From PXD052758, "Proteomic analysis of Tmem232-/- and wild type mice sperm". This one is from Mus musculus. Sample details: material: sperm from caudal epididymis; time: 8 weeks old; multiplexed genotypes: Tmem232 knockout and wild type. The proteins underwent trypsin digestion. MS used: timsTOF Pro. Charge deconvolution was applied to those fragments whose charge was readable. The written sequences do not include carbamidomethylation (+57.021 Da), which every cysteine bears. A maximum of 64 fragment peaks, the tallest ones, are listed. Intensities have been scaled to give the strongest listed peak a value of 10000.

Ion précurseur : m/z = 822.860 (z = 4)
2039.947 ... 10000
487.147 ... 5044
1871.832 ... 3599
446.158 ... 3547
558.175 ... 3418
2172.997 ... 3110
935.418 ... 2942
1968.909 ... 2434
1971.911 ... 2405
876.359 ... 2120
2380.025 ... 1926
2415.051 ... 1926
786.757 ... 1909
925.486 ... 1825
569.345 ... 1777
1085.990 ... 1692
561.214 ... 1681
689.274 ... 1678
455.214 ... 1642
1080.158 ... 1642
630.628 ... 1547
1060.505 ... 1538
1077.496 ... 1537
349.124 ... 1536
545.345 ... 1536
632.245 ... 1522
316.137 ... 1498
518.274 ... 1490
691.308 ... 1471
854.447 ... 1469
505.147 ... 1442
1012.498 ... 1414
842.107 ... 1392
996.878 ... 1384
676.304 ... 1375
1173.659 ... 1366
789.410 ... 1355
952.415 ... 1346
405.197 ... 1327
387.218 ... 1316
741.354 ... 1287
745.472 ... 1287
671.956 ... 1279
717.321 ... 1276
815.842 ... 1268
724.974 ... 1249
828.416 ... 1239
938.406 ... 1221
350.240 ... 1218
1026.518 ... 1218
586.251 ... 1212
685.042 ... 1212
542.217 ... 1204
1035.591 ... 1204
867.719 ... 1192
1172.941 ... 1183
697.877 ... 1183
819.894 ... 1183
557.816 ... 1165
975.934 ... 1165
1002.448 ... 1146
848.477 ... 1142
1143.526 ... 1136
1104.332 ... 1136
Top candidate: EDMEALWENMAVIDCFASDHAPHTLEEK
Match confidence: 0.90
Elemental formula: C141H210N36O49S3
Calculated mass: 3287.4210 Da
Share of listed intensity explained: 32%
Cleavages seen: 10 of 27
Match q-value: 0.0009
Species: Mus musculus
Observed mass: 3287.411 Da
Fragment ions:
| m/z | ion |
|---|---|
| 405.20 | y3 |
| 487.15 | b4-H2O |
| 505.15 | b4 |
| 518.27 | y4 |
| 558.18 | b5-H2O |
| 586.25 | y15³⁺ |
| 689.27 | b6 |
| 741.35 | y13²⁺ |
| 935.42 | y16²⁺ |
| 975.93 | y17-H2O²⁺ |
| 1077.50 | y19-NH3²⁺ |
| 1085.99 | y19²⁺ |
| 1968.91 | y17 |
| 2039.95 | y18 |